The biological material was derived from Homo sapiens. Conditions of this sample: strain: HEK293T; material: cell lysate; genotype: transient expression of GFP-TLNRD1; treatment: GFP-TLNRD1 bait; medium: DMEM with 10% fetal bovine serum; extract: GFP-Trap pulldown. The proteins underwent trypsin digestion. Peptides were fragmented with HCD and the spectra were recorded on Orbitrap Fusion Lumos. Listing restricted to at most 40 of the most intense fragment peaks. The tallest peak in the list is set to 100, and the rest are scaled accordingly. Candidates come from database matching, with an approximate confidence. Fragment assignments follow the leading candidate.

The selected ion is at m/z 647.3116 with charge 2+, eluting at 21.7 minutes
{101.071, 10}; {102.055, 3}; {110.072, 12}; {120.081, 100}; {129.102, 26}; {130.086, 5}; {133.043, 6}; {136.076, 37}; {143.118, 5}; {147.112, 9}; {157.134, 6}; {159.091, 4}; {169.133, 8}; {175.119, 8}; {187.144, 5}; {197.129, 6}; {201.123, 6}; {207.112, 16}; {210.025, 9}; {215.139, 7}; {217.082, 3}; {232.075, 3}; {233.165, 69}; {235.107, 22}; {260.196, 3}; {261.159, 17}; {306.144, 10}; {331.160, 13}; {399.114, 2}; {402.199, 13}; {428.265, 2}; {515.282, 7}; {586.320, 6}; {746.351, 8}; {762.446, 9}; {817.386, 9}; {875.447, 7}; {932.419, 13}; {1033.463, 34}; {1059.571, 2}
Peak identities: 120.081 = Imm-F | 129.102 = y1-H2O+ | 130.086 = y1-NH3+ | 133.043 = Imm-C(cam) | 147.112 = y1+ | 187.144 = int. LT-CO | 197.129 = int. LT-H2O | 215.139 = int. LT | 217.082 = int. TD | 232.075 = int. AC[Carbamidomethyl] | 233.165 = a2+ | 261.159 = b2+ | 331.160 = y3+ | 402.199 = y4+ | 515.282 = y5+ | 586.320 = y6+ | 746.351 = y7+ | 817.386 = y8+ | 932.419 = y9+ | 1033.463 = y10+
Suggested sequence: FLTDAC[Carbamidomethyl]ALASD[Dehydrated]K
Probability: 0.75
Alternatives: FLTDAC[Carbamidomethyl]ALAS[Dehydrated]DK (prob. 0.15)
Protein match: Talin rod domain-containing protein 1 (TLNRD1, Q9H1K6)
Position in protein: 193-204
Neutral mass: 1292.609 Da